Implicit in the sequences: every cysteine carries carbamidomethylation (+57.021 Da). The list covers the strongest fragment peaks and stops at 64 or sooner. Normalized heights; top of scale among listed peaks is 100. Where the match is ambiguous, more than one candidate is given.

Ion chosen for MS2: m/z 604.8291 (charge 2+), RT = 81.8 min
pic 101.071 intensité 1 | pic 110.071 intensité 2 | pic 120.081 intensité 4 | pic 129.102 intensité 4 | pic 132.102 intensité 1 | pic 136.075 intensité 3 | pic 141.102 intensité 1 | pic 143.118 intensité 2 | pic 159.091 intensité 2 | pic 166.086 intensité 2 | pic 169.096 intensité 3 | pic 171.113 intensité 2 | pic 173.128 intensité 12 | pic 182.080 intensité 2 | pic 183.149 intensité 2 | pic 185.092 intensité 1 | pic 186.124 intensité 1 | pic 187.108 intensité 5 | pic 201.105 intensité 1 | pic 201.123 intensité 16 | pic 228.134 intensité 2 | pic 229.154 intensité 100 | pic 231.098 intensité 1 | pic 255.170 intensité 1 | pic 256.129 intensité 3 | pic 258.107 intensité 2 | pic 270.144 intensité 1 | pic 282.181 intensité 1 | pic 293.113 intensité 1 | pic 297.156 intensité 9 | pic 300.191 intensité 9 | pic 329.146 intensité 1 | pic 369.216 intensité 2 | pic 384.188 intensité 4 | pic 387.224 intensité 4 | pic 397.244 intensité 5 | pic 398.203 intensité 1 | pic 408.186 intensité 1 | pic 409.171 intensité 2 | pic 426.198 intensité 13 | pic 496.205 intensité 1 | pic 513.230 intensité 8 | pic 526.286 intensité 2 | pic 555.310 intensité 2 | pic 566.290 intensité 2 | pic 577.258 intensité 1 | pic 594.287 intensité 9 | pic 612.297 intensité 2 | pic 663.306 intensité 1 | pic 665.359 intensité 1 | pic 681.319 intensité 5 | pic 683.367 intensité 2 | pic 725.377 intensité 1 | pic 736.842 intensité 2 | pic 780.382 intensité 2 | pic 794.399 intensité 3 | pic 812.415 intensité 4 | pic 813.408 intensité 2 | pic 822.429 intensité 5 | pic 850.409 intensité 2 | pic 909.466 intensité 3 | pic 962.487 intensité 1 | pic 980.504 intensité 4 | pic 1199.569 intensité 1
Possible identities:
1) SLVSPAQEPAPL (99%)
Modifications: none
Molecular formula: C54H89N13O18
Calculated mass: 1207.6449 Da
Mass error: -1.0 ppm
Matched intensity: 78%
Backbone bonds with an ion: 10 of 11
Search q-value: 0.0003
Organism: Homo sapiens
Annotated peaks: 101.071 imm Q, 132.102 y1, 141.102 internal-PA-28, 169.096 internal-PA, 173.128 a2, 185.092 internal-SP, 187.108 internal-VS, 201.123 b2, 229.154 y2, 256.129 internal-SPA, 258.107 internal-QE, 282.181 b3-18, 297.156 internal-PAQ, 300.191 b3, 329.146 internal-AQE, 369.216 b4-18, 384.188 internal-SPAQ, 387.224 b4, 397.244 y4, 426.198 internal-PAQE, 526.286 y5, 555.310 b6, 594.287 internal-PAQEPA, 665.359 b7-18, 683.367 b7, 725.377 y7, 794.399 b8-18, 812.415 b8, 822.429 y8, 909.466 b9, 962.487 b10-18, 980.504 b10

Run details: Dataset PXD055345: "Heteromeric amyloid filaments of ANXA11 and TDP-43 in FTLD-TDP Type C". Biological source: Homo sapiens. Recorded for this sample: material: prefrontal cortex, sarkosyl-insoluble filament extract; clinical group: FTLD-TDP type C; extract: sarkosyl-insoluble, chymotrypsin digest; fraction: 1. enzyme=chymotrypsin. Data were collected with HCD fragmentation on Q Exactive Plus.